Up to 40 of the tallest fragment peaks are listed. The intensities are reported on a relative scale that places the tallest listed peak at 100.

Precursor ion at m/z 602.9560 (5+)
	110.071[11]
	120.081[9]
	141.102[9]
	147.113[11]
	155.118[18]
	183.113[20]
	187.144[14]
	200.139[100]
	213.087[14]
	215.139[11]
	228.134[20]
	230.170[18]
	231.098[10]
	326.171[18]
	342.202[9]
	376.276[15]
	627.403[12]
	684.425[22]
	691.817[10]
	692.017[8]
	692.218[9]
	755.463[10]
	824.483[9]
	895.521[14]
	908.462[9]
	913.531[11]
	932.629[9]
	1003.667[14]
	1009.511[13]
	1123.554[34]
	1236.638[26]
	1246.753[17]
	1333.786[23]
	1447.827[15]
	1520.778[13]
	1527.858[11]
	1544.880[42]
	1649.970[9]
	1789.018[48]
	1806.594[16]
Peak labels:
376.276 → y1
932.629 → y4
1003.667 → y5
1246.753 → y8
1333.786 → y9
1447.827 → y10
1544.880 → y11
627.403 → b4
684.425 → b5
755.463 → b6
913.531 → b8
1527.858 → y11-NH3
824.483 → b7-H2O
895.521 → b8-H2O
326.171 → DLP internal
342.202 → LLD internal
230.170 → whole tag
Candidate peptides: {"(tmt)-LVGQGASAVLLDLPNSGGEAQAK(tmt)K(tmt)": "high"}
PTMs: a TMT 6/10/11-plex tag on the N-terminus, a TMT 6/10/11-plex tag on K23 and a TMT 6/10/11-plex tag on K24
Calculated monoisotopic mass: 3009.7431 Da
Precursor error: +0.2 ppm
Bonds covered: 11 of 23
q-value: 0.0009

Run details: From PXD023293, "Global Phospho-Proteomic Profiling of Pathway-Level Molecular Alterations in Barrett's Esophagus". This sample is of Homo sapiens origin. The sample: material: esophageal biopsy; multiplexed: Barrett's esophagus, paired adjacent normal and non-Barrett's control biopsies. The proteins had been digested by trypsin. Run on Q Exactive HF-X. Peaks come from MaxQuant's processed lists, in which most multiply charged fragments are given as 1+.